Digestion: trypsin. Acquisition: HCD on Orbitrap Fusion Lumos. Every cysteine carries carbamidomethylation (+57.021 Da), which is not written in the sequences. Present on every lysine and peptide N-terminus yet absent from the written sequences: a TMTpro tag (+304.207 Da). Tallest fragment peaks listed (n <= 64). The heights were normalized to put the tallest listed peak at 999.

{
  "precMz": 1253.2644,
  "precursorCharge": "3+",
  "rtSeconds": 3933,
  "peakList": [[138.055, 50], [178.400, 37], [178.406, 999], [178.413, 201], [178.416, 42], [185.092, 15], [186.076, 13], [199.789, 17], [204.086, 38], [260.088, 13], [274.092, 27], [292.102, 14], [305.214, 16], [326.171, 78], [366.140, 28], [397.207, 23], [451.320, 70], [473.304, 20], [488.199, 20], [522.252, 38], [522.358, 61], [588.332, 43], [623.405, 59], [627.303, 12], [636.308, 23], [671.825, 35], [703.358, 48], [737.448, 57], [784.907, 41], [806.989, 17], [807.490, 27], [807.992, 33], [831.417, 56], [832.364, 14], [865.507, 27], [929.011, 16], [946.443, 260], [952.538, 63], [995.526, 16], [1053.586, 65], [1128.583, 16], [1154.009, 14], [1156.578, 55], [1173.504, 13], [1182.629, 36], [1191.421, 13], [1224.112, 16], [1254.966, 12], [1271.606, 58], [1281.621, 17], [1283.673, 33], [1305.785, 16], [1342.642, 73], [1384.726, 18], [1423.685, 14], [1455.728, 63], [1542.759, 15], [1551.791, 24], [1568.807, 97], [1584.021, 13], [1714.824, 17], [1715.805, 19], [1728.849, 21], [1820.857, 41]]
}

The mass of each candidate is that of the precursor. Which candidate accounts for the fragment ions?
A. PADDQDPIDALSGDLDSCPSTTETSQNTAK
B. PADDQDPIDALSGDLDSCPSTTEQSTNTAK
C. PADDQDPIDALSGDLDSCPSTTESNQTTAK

A, which is PADDQDPIDALSGDLDSCPSTTETSQNTAK.

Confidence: almost certain, 99%
Fragment assignments: 185.092 is int(PS); 260.088 is int(SGD); 305.214 is whole tag; 326.171 is int(DPI); 397.207 is int(PIDA); 451.320 is y1; 473.304 is b2; 522.358 is y2; 588.332 is b3; 623.405 is y3; 703.358 is b4; 737.448 is y4; 784.907 is y12²⁺; 831.417 is b5; 865.507 is y5; 946.443 is b6; 952.538 is y6; 1053.586 is y7; 1128.583 is a8; 1156.578 is b8; 1182.629 is y8; 1271.606 is b9; 1283.673 is y9; 1342.642 is b10; 1384.726 is y10; 1455.728 is b11; 1542.759 is b12; 1551.791 is y12-NH3; 1568.807 is y12; 1714.824 is b14; 1728.849 is y13